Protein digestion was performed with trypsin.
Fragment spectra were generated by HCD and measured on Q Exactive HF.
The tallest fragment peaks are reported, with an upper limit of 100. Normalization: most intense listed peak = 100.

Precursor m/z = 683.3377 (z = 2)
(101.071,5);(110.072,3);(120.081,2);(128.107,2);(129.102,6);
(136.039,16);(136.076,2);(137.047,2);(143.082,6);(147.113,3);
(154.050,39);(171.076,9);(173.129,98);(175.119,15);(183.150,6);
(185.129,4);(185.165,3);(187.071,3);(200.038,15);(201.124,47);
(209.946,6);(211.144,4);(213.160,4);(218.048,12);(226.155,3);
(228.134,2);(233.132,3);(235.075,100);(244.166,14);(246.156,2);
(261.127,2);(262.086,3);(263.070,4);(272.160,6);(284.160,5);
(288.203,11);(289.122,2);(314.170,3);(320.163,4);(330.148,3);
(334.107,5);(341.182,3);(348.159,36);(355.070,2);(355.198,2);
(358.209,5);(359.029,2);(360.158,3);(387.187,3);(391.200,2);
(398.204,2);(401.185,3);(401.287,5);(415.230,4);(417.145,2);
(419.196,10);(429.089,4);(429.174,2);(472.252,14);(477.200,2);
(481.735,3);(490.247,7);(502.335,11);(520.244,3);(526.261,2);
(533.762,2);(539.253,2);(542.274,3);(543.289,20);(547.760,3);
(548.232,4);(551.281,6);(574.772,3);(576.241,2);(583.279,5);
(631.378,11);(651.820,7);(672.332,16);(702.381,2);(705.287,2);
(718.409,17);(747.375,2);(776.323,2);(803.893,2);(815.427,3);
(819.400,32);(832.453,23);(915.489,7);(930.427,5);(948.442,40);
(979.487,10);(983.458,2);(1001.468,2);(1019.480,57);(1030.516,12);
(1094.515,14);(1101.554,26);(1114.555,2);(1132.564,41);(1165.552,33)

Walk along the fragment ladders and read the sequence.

Precursor m/z = 683.3377, charge = 2+, neutral mass = 1364.661 Da.

y series, C-terminal end first, starting from the mass of water plus a proton (19.018):
y1 175.119: +156.101 = R
y2 288.203: +113.084 = L/I
y3 401.287: +113.084 = L/I
y4 502.335: +101.048 = T
y5 631.378: +129.043 = E
y6 718.409: +87.031 = S
y7 832.453: +114.044 = N
y8 979.487: +147.034 = M(+15.99)
y9 1094.515: +115.028 = D
y10 1165.552: +71.037 = A
Last y -> MH+ (whole peptide): 200.12 = a gap that fits L/I + S, or T + V (order open)

b series, read from the N-terminus, starting from a proton (1.007):
b2 201.124: +200.117 = a gap that fits L/I + S, or T + V (order open)
b3 272.160: +71.036 = A
b4 387.187: +115.027 = D

Reading, N- to C-terminus: [gap 200.117]ADM[+15.9949]NSETLLR (unresolved stretches are given as masses). Read L as L or I.

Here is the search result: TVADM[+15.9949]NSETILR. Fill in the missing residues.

TV accounts for the 200.117 gap (calc. 200.116).
The peptide's calculated mass is 1364.661 Da.

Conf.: 0.99
Explained peaks: 173.129 = a2+, 175.119 = y1+, 201.124 = b2+, 244.166 = a3+, 272.160 = b3+, 288.203 = y2+, 334.107 = internal-ADM[+15.9949], 387.187 = b4+, 401.287 = y3+, 481.735 = y8-NH3++, 490.247 = y8++, 502.335 = y4+, 539.253 = y9-NH3++, 547.760 = y9++, 551.281 = y10-CH4SO++, 574.772 = y10-NH3++, 583.279 = y10++, 631.378 = y5+, 718.409 = y6+, 815.427 = y7-NH3+, 832.453 = y7+, 915.489 = y8-CH4SO+, 979.487 = y8+, 1030.516 = y9-CH4SO+, 1094.515 = y9+, 1101.554 = y10-CH4SO+, 1165.552 = y10+
Likely also present: SM[+15.9949]IAEFEAGGNPK (2+, m/z 683.82): 147.113 = y1+, 235.075 = b2+, 348.159 = b3+, 358.209 = y3+, 415.230 = y4+, 419.196 = b4+, 472.252 = y5+, 543.289 = y6+, 672.332 = y7+, 819.400 = y8+, 948.442 = y9+, 1019.480 = y10+, 1132.564 = y11+